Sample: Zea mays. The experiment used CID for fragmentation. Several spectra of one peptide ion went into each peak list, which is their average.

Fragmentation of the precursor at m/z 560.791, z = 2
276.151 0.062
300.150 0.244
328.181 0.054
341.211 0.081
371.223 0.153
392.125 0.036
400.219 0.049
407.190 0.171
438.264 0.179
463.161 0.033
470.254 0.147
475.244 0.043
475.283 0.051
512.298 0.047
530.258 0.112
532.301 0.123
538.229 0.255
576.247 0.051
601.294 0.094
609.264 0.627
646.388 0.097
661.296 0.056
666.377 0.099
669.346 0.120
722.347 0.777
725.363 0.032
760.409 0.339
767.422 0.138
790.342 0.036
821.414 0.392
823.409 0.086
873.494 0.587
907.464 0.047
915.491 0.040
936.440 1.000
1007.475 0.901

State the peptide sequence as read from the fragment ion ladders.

Precursor m/z 560.791, charge 2+, neutral mass 1119.567 Da.

Start at 19.018 (water plus a proton) and follow the y series from the C-terminus:
y2 276.151: +257.133 = a gap consistent with A + W, or E + K, or R + T
y3 407.190: +131.039 = M
y4 538.229: +131.039 = M
y5 609.264: +71.035 = A
y6 722.347: +113.083 = L/I
y7 821.414: +99.067 = V
y8 936.440: +115.026 = D
y9 1007.475: +71.035 = A
Subtract the last y ion from the whole peptide (MH+): 113.10 = L/I

From the N-terminus, the b series, with one proton (1.007) as its origin:
b ion 300.150: +299.143 = a stretch of undetermined residues
b ion 512.298: +212.148 = a gap consistent with L/I + V

The steps fix LADVLAMM[257.133 Da], where a mass stands for residues that they leave open. Read L as L or I.

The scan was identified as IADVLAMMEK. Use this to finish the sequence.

EK weighs 257.138, for the gap of 257.133.
Peptide mass: 1119.567 Da (calculated).

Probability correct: 0.99
Annotation: 276.15 = y2 | 407.19 = y3 | 538.23 = y4 | 609.26 = y5 | 722.35 = y6 | 821.41 = y7 | 936.44 = y8 | 1007.48 = y9 | 300.15 = b3 | 512.30 = b5 | 328.18 = int(DVL) | 392.13 = int(MME) | 463.16 = int(AMME)